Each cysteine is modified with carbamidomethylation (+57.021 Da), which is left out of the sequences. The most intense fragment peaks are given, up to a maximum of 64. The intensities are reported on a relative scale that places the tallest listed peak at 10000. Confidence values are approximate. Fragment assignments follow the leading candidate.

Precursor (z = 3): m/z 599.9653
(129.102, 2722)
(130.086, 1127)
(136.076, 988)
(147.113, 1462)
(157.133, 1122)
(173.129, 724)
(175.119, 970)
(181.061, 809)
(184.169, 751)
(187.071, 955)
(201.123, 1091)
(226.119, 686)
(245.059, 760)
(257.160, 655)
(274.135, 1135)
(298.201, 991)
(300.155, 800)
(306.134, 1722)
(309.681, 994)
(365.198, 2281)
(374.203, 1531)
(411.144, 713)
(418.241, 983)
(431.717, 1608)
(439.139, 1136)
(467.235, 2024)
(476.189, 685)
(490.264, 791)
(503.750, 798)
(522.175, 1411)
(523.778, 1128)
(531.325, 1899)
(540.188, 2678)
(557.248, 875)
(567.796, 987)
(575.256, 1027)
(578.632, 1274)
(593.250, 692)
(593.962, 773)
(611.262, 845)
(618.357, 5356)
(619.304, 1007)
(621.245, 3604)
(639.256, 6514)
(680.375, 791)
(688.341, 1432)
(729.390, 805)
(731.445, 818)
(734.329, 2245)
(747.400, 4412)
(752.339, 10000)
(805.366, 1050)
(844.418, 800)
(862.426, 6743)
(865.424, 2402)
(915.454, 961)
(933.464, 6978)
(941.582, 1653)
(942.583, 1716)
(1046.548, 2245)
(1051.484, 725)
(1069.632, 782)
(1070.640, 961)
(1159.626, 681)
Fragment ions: y(1) at 147.113; y(3) at 418.241; y(4) at 531.325; y(5) at 618.357; y(5)(2+) at 309.681; y(6) at 747.400; y(6)(2+) at 374.203; y(7) at 862.426; y(7)(2+) at 431.717; y(8) at 933.464; y(8)(2+) at 467.235; y(9) at 1046.548; y(9)(2+) at 523.778; y(10) at 1159.626; y(12)(2+) at 680.375; b(2) at 245.059; b(4) at 439.139; b(5) at 540.188; b(6) at 639.256; b(7) at 752.339; b(8) at 865.424; b(10) at 1051.484; y(1)-18 at 129.102; y(1)-17 at 130.086; y(4)-18(2+) at 257.160; y(6)-18 at 729.390; y(6)-18(2+) at 365.198; y(7)-18 at 844.418; y(8)-18 at 915.454; b(2)-64 at 181.061; b(5)-64 at 476.189; b(5)-18 at 522.175; b(6)-64 at 575.256; b(6)-18 at 621.245; b(7)-64 at 688.341; b(7)-18 at 734.329; a(4) at 411.144; a(6) at 611.262; precursor-64(3+) at 578.632; precursor-18(3+) at 593.962; TV-28 internal at 173.129; AD internal at 187.071; TV internal at 201.123; LAD internal at 300.155
Top candidate: M(ox)N(-nh3)GHTVILADESLRDK, likely, 75%; or none of these, unlikely, 25%
Precursor neutral mass: 1796.874 Da

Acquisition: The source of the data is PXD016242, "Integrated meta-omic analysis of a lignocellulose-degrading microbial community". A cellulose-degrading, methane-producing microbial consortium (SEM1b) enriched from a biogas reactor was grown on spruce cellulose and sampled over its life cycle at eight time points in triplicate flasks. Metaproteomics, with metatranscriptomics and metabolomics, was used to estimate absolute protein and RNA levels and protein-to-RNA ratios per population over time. The sample: organism: SEM1b microbial consortium (Ruminiclostridium thermocellum, Coprothermobacter proteolyticus, Methanothermobacter thermautotrophicus and others); material: cells from culture; medium: spruce cellulose medium; time: 13 h. Digestion: trypsin. Fragmentation by HCD; spectra measured on Q Exactive.